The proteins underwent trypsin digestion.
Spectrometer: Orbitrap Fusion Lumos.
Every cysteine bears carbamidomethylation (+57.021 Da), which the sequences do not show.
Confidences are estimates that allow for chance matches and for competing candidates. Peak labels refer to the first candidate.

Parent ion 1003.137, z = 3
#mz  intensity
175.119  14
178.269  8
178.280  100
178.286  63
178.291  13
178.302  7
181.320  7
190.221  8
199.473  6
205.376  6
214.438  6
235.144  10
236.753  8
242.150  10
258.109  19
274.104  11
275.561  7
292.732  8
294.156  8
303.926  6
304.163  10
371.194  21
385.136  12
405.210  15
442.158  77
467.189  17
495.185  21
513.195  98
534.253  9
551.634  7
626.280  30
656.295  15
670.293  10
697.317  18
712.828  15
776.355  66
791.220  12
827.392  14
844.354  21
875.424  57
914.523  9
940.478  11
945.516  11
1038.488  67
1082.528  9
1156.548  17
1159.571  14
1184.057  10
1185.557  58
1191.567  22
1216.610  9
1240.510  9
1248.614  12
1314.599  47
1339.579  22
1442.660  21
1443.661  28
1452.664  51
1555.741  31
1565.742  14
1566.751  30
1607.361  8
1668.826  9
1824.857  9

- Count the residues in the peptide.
  Residues: 27.

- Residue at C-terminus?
  R, that is, arginine.

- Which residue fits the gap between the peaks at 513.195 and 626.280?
  Measured gap 113.085 versus residue mass 113.084: a match to leucine or isoleucine (L/I).

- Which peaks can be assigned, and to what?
  513.195 is b6, 442.158 is b5, 1038.488 is y8, 776.355 is y6, 1185.557 is y9, 875.424 is y7, 1452.664 is b15, 1314.599 is y10, 1555.741 is y12, 626.280 is b7, 1443.661 is y11 iso1, 1339.579 is b14, 1191.567 is y20 2+, 844.354 is b9, 495.185 is b6-H2O, 371.194 is int. LQE, 1442.660 is y11, 258.109 is int. QE, 697.317 is b8, 405.210 is y3, 712.828 is y11-H2O 2+, 1159.571 is y20-CH4SO 2+, 175.119 is y1, 1565.742 is b16, 385.136 is b4, 274.104 is int. GTD, 670.293 is b14 2+, 304.163 is y2, 242.150 is int. LQ, 1082.528 is y18 2+, 1240.510 is b13, 1668.826 is y13, 534.253 is y4, 294.156 is int. GHV

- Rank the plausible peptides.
  [Gln->pyro-Glu]-QGTDGALAM[Oxidation]AMGHVILQEFYVNQETER
Conf.: 0.98
Next best: n/a

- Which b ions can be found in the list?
  b4, b5, b6, b7, b8, b9, b13, b14, b15 and b16.